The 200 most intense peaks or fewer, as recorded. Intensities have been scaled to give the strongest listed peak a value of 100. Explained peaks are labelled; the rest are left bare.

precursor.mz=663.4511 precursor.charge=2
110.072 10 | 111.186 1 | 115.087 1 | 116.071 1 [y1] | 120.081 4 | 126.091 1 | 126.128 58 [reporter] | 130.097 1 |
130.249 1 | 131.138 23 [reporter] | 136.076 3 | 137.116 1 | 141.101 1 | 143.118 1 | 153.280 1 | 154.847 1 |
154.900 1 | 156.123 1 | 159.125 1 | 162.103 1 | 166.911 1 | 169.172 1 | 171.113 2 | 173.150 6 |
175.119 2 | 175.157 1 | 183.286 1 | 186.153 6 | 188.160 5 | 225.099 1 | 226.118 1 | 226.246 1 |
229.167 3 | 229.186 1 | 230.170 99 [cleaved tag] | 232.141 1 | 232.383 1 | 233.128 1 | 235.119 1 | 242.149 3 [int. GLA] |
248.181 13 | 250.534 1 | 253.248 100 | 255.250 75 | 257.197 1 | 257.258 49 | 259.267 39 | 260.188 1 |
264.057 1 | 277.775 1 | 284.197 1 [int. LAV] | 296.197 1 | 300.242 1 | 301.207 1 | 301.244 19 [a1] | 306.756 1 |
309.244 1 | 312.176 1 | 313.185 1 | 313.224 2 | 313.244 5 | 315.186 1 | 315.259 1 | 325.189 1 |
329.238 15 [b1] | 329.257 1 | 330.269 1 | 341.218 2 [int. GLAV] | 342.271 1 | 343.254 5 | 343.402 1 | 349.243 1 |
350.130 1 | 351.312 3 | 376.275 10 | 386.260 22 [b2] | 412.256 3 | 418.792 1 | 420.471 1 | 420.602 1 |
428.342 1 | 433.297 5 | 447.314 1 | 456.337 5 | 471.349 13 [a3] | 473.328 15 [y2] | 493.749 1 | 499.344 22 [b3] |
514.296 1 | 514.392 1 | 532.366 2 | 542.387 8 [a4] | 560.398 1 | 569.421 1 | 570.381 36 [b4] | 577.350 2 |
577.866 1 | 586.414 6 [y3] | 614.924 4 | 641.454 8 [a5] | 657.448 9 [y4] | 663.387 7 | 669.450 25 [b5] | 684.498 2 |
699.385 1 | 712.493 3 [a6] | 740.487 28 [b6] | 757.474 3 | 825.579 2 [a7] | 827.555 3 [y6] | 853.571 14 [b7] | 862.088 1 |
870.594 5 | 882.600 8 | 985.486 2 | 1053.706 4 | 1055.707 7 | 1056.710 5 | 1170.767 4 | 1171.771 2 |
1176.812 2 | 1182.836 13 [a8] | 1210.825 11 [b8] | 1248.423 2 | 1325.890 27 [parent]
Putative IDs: {"[+229.1629]-VGLAVALK[+229.1629]P": "99%"}
PTMs: a TMT 6/10/11-plex tag on the N-terminus and a TMT 6/10/11-plex tag on K8 | Calculated mass: 1324.8848 Da | Precursor error: +2.1 ppm | Matched intensity: 51% | Bonds covered: 8 of 8 | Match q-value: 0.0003 | Taxon: Pisum sativum | Measured neutral mass: 1324.888 Da

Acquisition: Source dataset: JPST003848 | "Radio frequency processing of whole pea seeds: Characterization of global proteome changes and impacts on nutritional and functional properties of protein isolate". Organism(s): Lathyrus oleraceus subsp. oleraceus. The sample: material: seed protein isolate. Digested with trypsin. Which instrument? Q Exactive.